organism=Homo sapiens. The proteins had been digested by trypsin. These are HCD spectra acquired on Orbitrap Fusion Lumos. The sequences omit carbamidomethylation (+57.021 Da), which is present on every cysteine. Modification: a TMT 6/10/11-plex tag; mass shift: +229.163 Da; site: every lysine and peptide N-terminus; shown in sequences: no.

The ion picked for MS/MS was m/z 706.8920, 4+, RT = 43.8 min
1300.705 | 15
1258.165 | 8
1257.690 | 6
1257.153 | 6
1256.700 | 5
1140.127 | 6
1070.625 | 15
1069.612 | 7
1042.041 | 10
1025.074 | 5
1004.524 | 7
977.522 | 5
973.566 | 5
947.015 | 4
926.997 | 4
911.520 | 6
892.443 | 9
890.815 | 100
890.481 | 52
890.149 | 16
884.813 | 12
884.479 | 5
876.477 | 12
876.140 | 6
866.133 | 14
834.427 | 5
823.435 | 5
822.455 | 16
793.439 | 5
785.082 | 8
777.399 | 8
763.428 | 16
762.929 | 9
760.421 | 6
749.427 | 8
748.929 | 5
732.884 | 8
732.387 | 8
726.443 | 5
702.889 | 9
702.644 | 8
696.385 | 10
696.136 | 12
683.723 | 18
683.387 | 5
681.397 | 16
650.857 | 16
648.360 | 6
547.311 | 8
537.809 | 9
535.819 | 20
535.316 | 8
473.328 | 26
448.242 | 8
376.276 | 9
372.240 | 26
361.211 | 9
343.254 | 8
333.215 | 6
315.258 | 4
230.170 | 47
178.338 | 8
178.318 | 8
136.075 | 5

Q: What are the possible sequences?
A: MSVTEGGIKYPETTEGGRPK
ID confidence: 99%

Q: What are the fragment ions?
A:
- imm. Y, 136.075
- tag ion, 230.170
- a1, 333.215
- b1, 361.211
- y5++, 372.240
- y1, 376.276
- b2, 448.242
- y2, 473.328
- y8++, 537.809
- b3, 547.311
- b4, 648.360
- y10++, 650.857
- b9++, 681.397
- y15+++, 683.387
- y5-NH3, 726.443
- y11++, 732.387
- y11++ M+1, 732.884
- b10++, 762.929
- b5, 777.399
- b6, 834.427
- y7, 973.566
- b8, 1004.524
- y10, 1300.705

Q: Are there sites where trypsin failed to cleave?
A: Missed cleavages: 1; C-terminal to K9.